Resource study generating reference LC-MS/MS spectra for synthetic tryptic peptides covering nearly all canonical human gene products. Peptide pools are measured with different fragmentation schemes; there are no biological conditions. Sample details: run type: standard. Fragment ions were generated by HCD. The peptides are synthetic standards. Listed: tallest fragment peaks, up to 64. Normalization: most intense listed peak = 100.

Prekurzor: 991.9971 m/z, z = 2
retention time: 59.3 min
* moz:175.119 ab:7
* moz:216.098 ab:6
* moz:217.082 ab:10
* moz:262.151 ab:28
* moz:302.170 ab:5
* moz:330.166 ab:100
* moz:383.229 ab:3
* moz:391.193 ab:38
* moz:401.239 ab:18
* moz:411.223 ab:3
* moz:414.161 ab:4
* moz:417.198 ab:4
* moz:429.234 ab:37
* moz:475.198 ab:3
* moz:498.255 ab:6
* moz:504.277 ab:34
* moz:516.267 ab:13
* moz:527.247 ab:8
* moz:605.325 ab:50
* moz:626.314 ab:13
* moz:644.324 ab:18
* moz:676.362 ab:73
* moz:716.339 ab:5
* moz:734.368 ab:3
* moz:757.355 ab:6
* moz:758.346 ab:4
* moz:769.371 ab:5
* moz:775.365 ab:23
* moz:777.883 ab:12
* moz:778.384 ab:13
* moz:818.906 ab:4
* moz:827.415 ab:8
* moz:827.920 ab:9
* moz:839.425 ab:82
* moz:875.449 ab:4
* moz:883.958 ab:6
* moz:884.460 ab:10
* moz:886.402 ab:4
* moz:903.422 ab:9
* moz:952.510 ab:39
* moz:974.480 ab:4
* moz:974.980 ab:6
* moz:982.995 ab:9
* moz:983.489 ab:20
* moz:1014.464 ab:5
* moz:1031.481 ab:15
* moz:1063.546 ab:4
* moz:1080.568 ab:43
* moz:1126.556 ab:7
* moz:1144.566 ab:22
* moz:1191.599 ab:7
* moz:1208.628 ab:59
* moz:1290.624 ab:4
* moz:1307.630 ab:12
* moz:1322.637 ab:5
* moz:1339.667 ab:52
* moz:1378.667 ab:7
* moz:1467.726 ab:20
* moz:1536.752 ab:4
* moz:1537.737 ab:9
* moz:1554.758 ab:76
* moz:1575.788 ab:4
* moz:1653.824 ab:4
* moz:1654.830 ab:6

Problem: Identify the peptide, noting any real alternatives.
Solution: TDLVSQMQQLYATLESR (firm)

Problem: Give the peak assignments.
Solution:
175.119 → y1
216.098 → int. SQ
217.082 → b2
262.151 → y2
302.170 → a3
330.166 → b3
391.193 → y3
401.239 → a4
411.223 → b4-18
429.234 → b4
475.198 → int. SQMQ
498.255 → b5-18
504.277 → y4
516.267 → b5
605.325 → y5
626.314 → b6-18
644.324 → b6
676.362 → y6
734.368 → y12^2
757.355 → b7-18
758.346 → b7-17
769.371 → y13-17^2
775.365 → b7
777.883 → y13^2
778.384 → y13^2 isotope
818.906 → y14-17^2
827.415 → y14^2
827.920 → y14^2 isotope
839.425 → y7
875.449 → y15-17^2
883.958 → y15^2
884.460 → y15^2 isotope
886.402 → b8-17
903.422 → b8
952.510 → y8
982.995 → precursor-18^2
983.489 → precursor-17^2
1014.464 → b9-17
1031.481 → b9
1063.546 → y9-17
1080.568 → y9
1126.556 → b10-18
1144.566 → b10
1191.599 → y10-17
1208.628 → y10
1307.630 → b11
1322.637 → y11-17
1339.667 → y11
1378.667 → b12
1467.726 → y12
1536.752 → y13-18
1537.737 → y13-17
1554.758 → y13
1653.824 → y14
1654.830 → y14 isotope